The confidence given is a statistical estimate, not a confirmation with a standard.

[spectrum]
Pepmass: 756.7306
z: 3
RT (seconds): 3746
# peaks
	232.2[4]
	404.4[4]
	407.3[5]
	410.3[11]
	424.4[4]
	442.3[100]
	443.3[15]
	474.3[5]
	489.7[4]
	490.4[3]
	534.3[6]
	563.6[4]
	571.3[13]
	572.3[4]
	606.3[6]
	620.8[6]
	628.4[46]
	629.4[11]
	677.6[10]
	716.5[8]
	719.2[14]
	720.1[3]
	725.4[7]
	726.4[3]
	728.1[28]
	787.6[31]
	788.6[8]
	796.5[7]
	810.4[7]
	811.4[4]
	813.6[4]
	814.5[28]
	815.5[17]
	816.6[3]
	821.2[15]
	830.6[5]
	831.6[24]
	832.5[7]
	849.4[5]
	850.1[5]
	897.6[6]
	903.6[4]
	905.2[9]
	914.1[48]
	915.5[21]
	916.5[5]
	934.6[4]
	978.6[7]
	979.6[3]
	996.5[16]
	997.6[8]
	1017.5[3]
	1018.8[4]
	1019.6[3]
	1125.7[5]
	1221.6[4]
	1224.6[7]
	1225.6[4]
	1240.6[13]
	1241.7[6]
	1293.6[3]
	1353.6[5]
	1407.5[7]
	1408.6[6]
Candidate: [iTRAQ8plex]-VNP[Oxidation]TVFFDITADGEPLGR (tentative)
Observed mass: 2267.170 Da
Fragment matches:
m/z 442.3: y4
m/z 914.1: b14++
m/z 628.4: y6
m/z 814.5: y8
m/z 728.1: b10++
m/z 831.6: b5
m/z 915.5: y9
m/z 815.5: y8 iso1
m/z 443.3: y4 iso1
m/z 821.2: b12++
m/z 719.2: b10-H2O++ or y13++
m/z 571.3: y5
m/z 1240.6: b8
m/z 629.4: y6 iso1
m/z 677.6: b9++
m/z 905.2: b14-H2O++
m/z 725.4: y7-H2O
m/z 796.5: y8-H2O
m/z 832.5: b5 iso1
m/z 978.6: b6
m/z 810.4: y15-H2O++
m/z 1241.7: b8 iso1
m/z 849.4: b13++
m/z 916.5: y9 iso1
m/z 1125.7: b7
m/z 404.4: b1
m/z 424.4: y4-H2O
m/z 813.6: b5-H2O
m/z 232.2: y2
m/z 490.4: a2
m/z 979.6: b6 iso1

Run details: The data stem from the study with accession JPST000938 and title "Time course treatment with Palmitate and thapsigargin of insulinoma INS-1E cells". Sample origin: Rattus rattus. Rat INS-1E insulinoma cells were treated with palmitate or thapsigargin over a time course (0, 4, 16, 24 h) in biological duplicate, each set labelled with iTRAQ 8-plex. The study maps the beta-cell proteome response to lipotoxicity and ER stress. Sample details: material: INS-1E insulinoma cells; strain: INS-1E. Proteins were digested with trypsin. Instrument: LTQ Orbitrap Velos, CID. Fragment tolerance: 0.5 m/z.